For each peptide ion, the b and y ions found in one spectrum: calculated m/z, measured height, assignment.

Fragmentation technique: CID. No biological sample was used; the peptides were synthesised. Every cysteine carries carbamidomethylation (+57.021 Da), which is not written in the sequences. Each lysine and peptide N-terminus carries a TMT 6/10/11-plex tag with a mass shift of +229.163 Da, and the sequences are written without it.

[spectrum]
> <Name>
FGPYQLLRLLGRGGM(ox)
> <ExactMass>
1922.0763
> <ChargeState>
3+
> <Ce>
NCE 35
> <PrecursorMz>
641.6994
# mz	Abund	ion
1048.603	7	b7
935.519	50	b6
879.522	29	b14++
875.488	57	y8
851.012	93	b13++
822.435	86	b5
773.930	57	y14++
745.419	29	y13++
744.450	50	b11++
719.387	29	y7
715.940	100	b10++
694.376	36	b4
659.398	29	b9++
615.361	14	y11++
606.303	86	y6
602.856	86	b8++
531.313	7	b3
494.790	7	y9++
493.219	29	y5
434.260	43	b2
377.239	21	b1

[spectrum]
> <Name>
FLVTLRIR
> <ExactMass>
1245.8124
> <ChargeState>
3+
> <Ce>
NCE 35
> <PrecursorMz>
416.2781
# mz	Abund	ion
803.523	4	b5
757.504	1	y6
690.439	11	b4
658.436	8	y5
589.391	39	b3
557.388	5	y4
536.858	22	b7++
490.323	77	b2
480.316	100	b6++
444.304	5	y3
435.798	13	y7++
379.256	10	y6++
377.239	19	b1
329.722	9	y5++
288.203	16	y2
279.198	9	y4++
222.656	1	y3++
175.119	25	y1

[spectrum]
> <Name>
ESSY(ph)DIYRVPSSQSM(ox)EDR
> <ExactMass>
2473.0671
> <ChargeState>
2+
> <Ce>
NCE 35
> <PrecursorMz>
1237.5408
# mz	Abund	ion
1821.826	5	b13
1698.775	2	y14
1693.767	1	b12
1606.735	3	b11
1583.748	34	y13
1519.703	18	b10
1470.664	5	y12
1422.650	65	b9
1323.582	26	b8
1307.601	8	y11
1167.481	59	b7
1151.500	61	y10
1150.485	41	b17++
1092.972	15	b16++
1058.438	36	y17++
1052.431	69	y9
1028.450	5	b15++
1014.922	2	y16++
1004.418	15	b6
971.406	11	y15++
955.379	5	y8
891.333	100	b5
868.346	9	y7
849.891	2	y14++
792.378	7	y13++
781.315	4	y6
776.307	3	b4
760.355	2	b10++
654.304	1	y11++
653.256	4	y5
566.224	2	y4
533.277	6	b3
446.245	4	b2
419.188	2	y3
359.213	7	b1

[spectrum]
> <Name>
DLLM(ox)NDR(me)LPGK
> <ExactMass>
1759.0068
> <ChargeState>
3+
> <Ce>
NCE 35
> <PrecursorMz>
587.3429
# mz	Abund	ion
947.471	15	b6
832.444	2	b5
813.551	1	y5
718.401	5	b4
708.416	8	y10++
692.876	1	b10++
664.366	1	b9++
651.874	6	y9++
643.434	18	y4
615.839	5	b8++
571.365	14	b3
559.297	11	b7++
530.350	56	y3
521.814	5	y7++
464.793	3	y6++
458.281	8	b2
433.297	6	y2
407.279	100	y5++
376.276	6	y1
345.197	12	b1
322.221	3	y4++
265.679	9	y3++

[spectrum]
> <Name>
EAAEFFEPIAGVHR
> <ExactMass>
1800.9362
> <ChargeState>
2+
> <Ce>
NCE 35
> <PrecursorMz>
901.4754
# mz	Abund	ion
1627.832	13	b13
1490.773	10	b12
1443.738	22	y13
1391.704	6	b11
1372.701	16	y12
1334.683	7	b10
1301.664	19	y11
1263.646	8	b9
1172.621	40	y10
1150.562	3	b8
1053.509	74	b7
1025.553	38	y9
924.466	25	b6
878.484	19	y8
814.420	5	b13++
777.398	36	b5
749.442	100	y7
652.389	2	y6
630.330	45	b4
586.814	1	y10++
539.305	6	y5
501.287	23	b3
468.268	5	y4
430.250	21	b2
359.213	18	b1
312.178	3	y2

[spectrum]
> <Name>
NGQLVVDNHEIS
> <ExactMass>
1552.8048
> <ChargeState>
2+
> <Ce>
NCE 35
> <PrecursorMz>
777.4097
# mz	Abund	ion
1206.643	1	b9
1069.584	7	b8
955.541	13	b7
840.514	8	b6
813.374	2	y7
741.446	8	b5
724.888	71	b11++
714.305	2	y6
668.346	100	b10++
642.377	3	b4
603.825	9	b9++
599.278	3	y5
529.293	2	b3
485.235	1	y4

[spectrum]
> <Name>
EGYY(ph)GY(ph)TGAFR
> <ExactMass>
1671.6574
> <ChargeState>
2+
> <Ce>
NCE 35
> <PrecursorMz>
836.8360
# mz	Abund	ion
1498.553	49	b10
1351.485	41	b9
1314.459	100	y10
1280.448	20	b8
1257.438	23	y9
1223.426	10	b7
1122.378	28	b6
1094.374	40	y8
879.349	18	b5
851.345	37	y7
822.327	59	b4
794.323	60	y6
657.733	9	y10++
629.223	9	y9++
579.298	43	b3
551.294	53	y5
547.691	8	y8++
450.246	39	y4
426.176	2	y7++
416.234	32	b2
393.224	19	y3
359.213	75	b1
322.187	28	y2
276.150	1	y5++

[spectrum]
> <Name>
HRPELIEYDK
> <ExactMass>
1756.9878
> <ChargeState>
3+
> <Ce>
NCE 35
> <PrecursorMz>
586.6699
# mz	Abund	ion
1382.727	1	b9
1267.700	1	b8
1235.672	4	y8
1104.636	5	b7
1009.577	7	y6
975.594	4	b6
896.493	13	y5
862.510	6	b5
783.409	40	y4
749.426	3	b4
696.390	5	y9++
691.867	73	b9++
654.366	64	y3
634.353	13	b8++
620.383	5	b3
618.340	4	y8++
569.813	10	y7++
552.822	100	b7++
523.330	7	b2
505.292	2	y6++
491.303	36	y2
488.301	34	b6++
448.750	2	y5++
431.758	20	b5++
392.208	1	y4++
376.276	79	y1
375.216	44	b4++
367.229	26	b1
327.687	2	y3++
310.695	3	b3++
262.169	4	b2++
188.642	2	y1++

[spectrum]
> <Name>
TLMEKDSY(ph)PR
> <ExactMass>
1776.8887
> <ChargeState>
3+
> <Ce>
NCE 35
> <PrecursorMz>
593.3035
# mz	Abund	ion
802.396	34	b9++
753.869	18	b8++
724.346	13	y9++
717.260	9	y5
704.385	20	b4
667.804	10	y8++
632.355	19	b7++
602.233	100	y4
575.342	12	b3
537.763	14	y6++
531.325	21	b5++
515.201	4	y3
444.302	9	b2
331.218	10	b1
272.172	9	y2
175.119	2	y1

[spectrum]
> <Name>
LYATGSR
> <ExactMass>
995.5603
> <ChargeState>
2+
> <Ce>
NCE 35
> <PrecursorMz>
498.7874
# mz	Abund	ion
822.456	53	b6
735.424	46	b5
678.402	51	b4
654.321	100	y6
577.355	54	b3
506.318	34	b2
491.257	21	y5
420.220	13	y4
343.254	57	b1
327.664	2	y6++
319.172	6	y3
262.151	2	y2
246.132	3	y5++
210.614	3	y4++
175.119	29	y1

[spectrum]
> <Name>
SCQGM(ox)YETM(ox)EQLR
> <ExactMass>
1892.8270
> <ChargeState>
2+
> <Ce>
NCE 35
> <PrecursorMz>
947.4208
# mz	Abund	ion
1719.723	18	b12
1606.639	11	b11
1577.639	14	y12
1478.580	39	b10
1417.609	14	y11
1349.537	9	b9
1289.550	20	y10
1232.529	5	y9
1202.502	27	b8
1101.454	100	b7
1085.493	32	y8
972.412	23	b6
922.430	32	y7
809.348	32	b5
793.387	84	y6
692.340	16	y5
662.313	14	b4
605.291	43	b3
545.304	14	y4
477.233	20	b2
416.262	48	y3
317.202	11	b1
288.203	5	y2